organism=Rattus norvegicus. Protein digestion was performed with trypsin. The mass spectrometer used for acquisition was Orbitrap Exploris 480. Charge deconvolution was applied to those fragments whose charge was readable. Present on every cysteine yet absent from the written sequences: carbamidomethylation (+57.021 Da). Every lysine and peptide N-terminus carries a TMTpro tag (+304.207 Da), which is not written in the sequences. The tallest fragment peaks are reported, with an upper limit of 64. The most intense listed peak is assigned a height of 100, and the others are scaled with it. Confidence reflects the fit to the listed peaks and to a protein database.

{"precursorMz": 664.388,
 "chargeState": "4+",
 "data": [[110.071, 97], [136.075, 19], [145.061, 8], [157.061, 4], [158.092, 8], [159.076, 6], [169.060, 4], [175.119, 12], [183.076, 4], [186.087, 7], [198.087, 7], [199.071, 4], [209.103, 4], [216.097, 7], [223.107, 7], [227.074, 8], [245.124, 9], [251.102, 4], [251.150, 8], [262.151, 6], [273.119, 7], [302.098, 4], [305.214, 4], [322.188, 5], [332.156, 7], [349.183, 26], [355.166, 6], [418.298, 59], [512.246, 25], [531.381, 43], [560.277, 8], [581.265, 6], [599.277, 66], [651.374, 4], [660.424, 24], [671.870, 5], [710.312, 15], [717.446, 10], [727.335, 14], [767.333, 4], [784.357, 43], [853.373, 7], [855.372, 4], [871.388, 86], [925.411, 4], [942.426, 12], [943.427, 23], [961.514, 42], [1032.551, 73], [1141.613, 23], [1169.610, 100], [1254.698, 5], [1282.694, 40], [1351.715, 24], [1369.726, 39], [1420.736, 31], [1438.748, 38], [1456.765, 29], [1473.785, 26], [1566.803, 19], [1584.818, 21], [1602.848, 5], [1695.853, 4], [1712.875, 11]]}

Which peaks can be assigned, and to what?
418.298: b1, 531.381: b2, 660.424: b3, 717.446: b4, 961.514: b6, 1032.551: b7, 1169.610: b8, 1282.694: b9, 1141.613: a8, 1254.698: a9, 302.098: internal GED, 322.188: internal AHL, 110.071: imm H, 136.075: imm Y, 305.214: cleaved tag

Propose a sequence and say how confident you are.
#1 LLEGEDAHLTQYKPK [99%]

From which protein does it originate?
Keratin, type I cytoskeletal 17 (Krt17, Q6IFU8), residues 387 to 401.

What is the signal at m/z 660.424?
m/z 660.424 is labelled b3, which refers to the first 3 residues (LLE), charge 1+.